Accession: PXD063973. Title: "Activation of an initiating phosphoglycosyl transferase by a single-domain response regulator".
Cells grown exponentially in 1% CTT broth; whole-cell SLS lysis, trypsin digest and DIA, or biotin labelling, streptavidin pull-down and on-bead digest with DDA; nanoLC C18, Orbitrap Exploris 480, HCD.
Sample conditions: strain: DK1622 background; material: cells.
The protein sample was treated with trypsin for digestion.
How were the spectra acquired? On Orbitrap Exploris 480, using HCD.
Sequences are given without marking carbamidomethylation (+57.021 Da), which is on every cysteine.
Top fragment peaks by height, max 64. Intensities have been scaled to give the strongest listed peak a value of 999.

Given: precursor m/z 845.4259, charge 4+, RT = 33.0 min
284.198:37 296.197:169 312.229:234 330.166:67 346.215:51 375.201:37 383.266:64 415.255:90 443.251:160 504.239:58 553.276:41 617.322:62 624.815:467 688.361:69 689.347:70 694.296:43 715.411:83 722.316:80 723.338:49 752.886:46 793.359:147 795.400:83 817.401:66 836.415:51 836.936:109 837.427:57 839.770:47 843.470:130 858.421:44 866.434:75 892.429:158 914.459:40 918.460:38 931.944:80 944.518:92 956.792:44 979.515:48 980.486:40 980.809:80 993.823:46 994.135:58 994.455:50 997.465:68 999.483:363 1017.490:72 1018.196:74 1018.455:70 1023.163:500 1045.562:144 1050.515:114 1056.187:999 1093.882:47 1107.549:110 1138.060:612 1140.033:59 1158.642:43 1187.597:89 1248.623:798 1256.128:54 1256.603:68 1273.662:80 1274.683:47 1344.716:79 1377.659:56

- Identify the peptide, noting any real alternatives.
  1) VIVAGAENNHVPALMGWDRTDTLTEAIEEAR	very strong, 99%

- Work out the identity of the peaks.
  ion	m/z
internal IVA	284.198
b(3)	312.229
internal DTL	330.166
y(3)	375.201
b(4)	383.266
y(4)	504.239
y(5)	617.322
y(6)	688.361
y(13)^2+	752.886
y(7)	817.401
y(8)	918.460
y(16)^2+	931.944
y(25)^3+	956.792
y(26)^3+	980.486
y(17)^2+	997.465
y(27)^3+	999.483
y(28)^3+	1023.163
y(29)^3+	1056.187
y(30)^3+	1093.882
y(20)^2+	1138.060
y(21)^2+	1187.597
y(22)^2+	1256.128
Looks chimeric with: LSLEPGDLAELTYGGR (2+), giving b(4) 443.251, y(5) 553.276, y(7) 795.400, y(8) 866.434, y(12) 1248.623